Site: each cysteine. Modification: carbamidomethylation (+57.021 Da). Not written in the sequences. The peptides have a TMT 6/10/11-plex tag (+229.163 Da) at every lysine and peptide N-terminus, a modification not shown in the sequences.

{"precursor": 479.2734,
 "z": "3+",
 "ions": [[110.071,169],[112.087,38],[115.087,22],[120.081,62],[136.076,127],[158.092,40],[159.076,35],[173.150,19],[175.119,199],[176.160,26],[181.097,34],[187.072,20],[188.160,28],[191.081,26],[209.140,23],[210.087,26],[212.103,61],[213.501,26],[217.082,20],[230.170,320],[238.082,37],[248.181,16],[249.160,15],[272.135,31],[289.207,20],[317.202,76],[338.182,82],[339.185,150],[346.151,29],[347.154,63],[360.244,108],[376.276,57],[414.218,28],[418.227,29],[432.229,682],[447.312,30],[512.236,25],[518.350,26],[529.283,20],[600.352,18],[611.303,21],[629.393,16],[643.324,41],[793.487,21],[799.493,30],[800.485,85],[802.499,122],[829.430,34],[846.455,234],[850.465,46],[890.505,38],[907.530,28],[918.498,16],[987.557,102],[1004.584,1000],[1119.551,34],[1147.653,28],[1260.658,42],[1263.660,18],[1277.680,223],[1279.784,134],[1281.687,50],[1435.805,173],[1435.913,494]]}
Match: SDPNFKNR
Chance of being right: 0.99
Calculated mass: 1434.7985 Da
Cleavages seen: 6 of 7
Species: Homo sapiens
Observed mass: 1434.798 Da
Residues the ladder does not order: F5-K6
Fragment assignments: 112.087: Imm-R-NH3, 120.081: Imm-F, 158.092: y1-NH3, 175.119: y1, 212.103: internal PN, 230.170: cleaved tag, 272.135: y2-NH3, 289.207: a1, 317.202: b1, 414.218: b2-H2O, 432.229: b2, 529.283: b3, 629.393: y3-NH3, 643.324: b4, 793.487: y4, 890.505: y5-NH3, 907.530: y5, 987.557: y6-NH3, 1004.584: y6, 1147.653: b6, 1435.805: prec

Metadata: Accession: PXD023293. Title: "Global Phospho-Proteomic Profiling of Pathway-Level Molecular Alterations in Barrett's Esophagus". Taxonomy: Homo sapiens. Conditions of this sample: material: esophageal biopsy; multiplexed: Barrett's esophagus, paired adjacent normal and non-Barrett's control biopsies. Proteins were digested with trypsin. Data acquired on Q Exactive HF-X. Processing: isotope clusters collapsed and converted to charge 1; other peaks left as measured.